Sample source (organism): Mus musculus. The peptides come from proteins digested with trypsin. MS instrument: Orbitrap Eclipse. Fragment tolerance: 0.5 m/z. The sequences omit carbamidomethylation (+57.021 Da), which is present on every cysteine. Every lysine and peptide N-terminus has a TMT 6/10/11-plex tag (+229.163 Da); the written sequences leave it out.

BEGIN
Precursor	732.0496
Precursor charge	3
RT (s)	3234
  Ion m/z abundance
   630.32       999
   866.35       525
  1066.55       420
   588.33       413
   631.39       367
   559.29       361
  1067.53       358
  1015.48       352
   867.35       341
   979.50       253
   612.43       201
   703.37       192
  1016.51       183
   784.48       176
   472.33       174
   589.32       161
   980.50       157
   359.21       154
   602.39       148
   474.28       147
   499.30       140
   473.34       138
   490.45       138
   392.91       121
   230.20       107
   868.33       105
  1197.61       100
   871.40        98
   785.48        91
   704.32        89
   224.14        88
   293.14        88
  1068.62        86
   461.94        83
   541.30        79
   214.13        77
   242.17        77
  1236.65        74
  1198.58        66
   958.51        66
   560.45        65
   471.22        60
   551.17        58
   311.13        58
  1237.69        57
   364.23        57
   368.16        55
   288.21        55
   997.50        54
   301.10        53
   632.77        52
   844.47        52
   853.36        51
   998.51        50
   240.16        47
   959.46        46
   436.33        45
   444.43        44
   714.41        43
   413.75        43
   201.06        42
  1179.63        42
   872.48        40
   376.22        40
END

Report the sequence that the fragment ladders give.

With a charge of 3+, the precursor at m/z 732.0496 amounts to 2193.127 Da as a neutral molecule.

For the y series, read from the C-terminus and start from water plus a proton (19.018):
y2 288.21: +269.19 = possibly L/I + R (order not shown)
y3 474.28: +186.07 = W
y4 588.33: +114.05 = N
y5 703.37: +115.04 = D
y6 866.35: +162.98 = Y
y7 979.50: +113.15 = L/I
y8 1066.55: +87.05 = S
y9 1179.63: +113.08 = L/I
y10 1236.65: +57.02 = G
MH+ exceeds the last y ion by 957.48, corresponding to residues left unassigned

With a proton (1.007) as the starting point, the b ladder from the N-terminus reads:
b1 359.21: +358.20 = E with the terminal +229.16
b2 472.33: +113.12 = L/I
b3 559.29: +86.96 = S
b4 630.32: +71.03 = A
b6 784.48: +154.16 = possibly G + P (order not shown)
b7 871.40: +86.92 = S
b8 958.51: +87.11 = S
b9 1015.48: +56.97 = G

Putting the steps together: ELSA[154.16]SSGLSLYDNW[269.19]. This is not a full sequence. Mass does not tell L from I, so L stands for either.

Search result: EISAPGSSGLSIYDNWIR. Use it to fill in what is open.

154.16 = PG (calculated 154.074)
269.19 = IR (calculated 269.185)
Whole peptide: calculated 2193.127 Da, measured 2193.127.

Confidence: 99%
Marked peaks: 288.21 y2; 474.28 y3; 588.33 y4; 703.37 y5; 866.35 y6; 979.50 y7; 490.45 y7++; 1066.55 y8; 1179.63 y9; 1236.65 y10; 359.21 b1; 472.33 b2; 559.29 b3; 630.32 b4; 784.48 b6; 392.91 b6++; 871.40 b7; 958.51 b8; 1015.48 b9; 541.30 b3-H2O; 612.43 b4-H2O; 997.50 b9-H2O; 499.30 b9-H2O++; 1197.61 b11-H2O; 444.43 a2; 602.39 a4; 560.45 b3 iso1; 589.32 y4 iso1; 631.39 b4 iso1; 704.32 y5 iso1; 785.48 b6 iso1; 867.35 y6 iso1; 872.48 b7 iso1; 959.46 b8 iso1; 980.50 y7 iso1; 1016.51 b9 iso1; 1067.53 y8 iso1; 1198.58 b11-H2O iso1; 1237.69 y10 iso1